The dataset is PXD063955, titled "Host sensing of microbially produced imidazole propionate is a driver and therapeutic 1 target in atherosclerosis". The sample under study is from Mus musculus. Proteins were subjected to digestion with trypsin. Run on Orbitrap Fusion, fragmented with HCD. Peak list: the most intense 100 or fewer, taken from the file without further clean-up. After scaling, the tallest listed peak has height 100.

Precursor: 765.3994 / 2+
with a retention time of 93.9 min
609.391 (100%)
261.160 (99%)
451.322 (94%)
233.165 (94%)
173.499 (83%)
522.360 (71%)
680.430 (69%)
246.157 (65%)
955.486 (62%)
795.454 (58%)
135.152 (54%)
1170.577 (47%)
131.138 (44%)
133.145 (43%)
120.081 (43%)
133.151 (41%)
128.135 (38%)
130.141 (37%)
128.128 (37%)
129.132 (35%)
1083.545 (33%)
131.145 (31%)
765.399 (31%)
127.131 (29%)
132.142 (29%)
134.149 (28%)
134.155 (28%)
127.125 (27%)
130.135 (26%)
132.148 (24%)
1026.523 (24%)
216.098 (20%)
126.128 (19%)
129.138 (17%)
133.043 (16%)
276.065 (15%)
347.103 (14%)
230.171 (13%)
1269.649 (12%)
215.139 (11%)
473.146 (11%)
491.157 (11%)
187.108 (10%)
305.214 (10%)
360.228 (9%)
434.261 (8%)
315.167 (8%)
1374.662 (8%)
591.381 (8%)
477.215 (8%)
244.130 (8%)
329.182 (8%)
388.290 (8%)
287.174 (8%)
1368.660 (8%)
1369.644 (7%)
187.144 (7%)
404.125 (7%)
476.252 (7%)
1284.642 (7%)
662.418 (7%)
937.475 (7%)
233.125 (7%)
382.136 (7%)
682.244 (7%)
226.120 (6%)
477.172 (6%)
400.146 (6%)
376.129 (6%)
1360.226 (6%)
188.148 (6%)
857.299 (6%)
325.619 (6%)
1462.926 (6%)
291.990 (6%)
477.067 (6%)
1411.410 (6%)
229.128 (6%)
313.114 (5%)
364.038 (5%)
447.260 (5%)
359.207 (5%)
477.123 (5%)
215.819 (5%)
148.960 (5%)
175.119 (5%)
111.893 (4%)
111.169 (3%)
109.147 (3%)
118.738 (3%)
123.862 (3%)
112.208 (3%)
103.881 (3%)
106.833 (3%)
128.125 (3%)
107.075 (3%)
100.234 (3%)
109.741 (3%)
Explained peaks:
  451.322 y1 +K(+304.21)
  522.360 y2 +A
  609.391 y3 +S
  680.430 y4 +A
  795.454 y5 +D
  955.486 y6 +C(+57.02)
  1026.523 y7 +A
  1083.545 y8 +G
  1170.577 y9 +S
  1269.649 y10 +V
  261.160 b2 +LF
  360.228 b3 +V
  447.260 b4 +S
  591.381 y3-H2O
  662.418 y4-H2O
  937.475 y6-H2O
  233.165 a2
  765.399 p++
  187.108 int VS
  216.098 int SGA
  226.120 int VSG-H2O
  244.130 int VSG
  276.065 int C(+57.02)D
  315.167 int VSGA
  347.103 int AC(+57.02)D
  376.129 int SGAC(+57.02)
  404.125 int GAC(+57.02)D
  120.081 immonium F
  133.043 immonium C(cam)
  305.214 intact tag
  126.128 tag reporter
  127.125 tag reporter
  127.131 tag reporter
  128.125 tag reporter
  128.128 tag reporter
  128.135 tag reporter
  129.132 tag reporter
  129.138 tag reporter
  130.135 tag reporter
  130.141 tag reporter
  131.138 tag reporter
  131.145 tag reporter
  132.142 tag reporter
  132.148 tag reporter
  133.145 tag reporter
  133.151 tag reporter
  134.149 tag reporter
  134.155 tag reporter
  135.152 tag reporter
Top candidate: LFVSGAC(+57.02)DASAK(+304.21) [confident]
PTMs: carbamidomethylation on C7 and a TMTpro tag on K12; Backbone bonds with an ion: 10 of 11; From protein: Guanine nucleotide-binding protein G(I)/G(S)/G(T) subunit beta-1 (Gnb1, P62874); Residues: 198-209; Observed mass: 1528.784 Da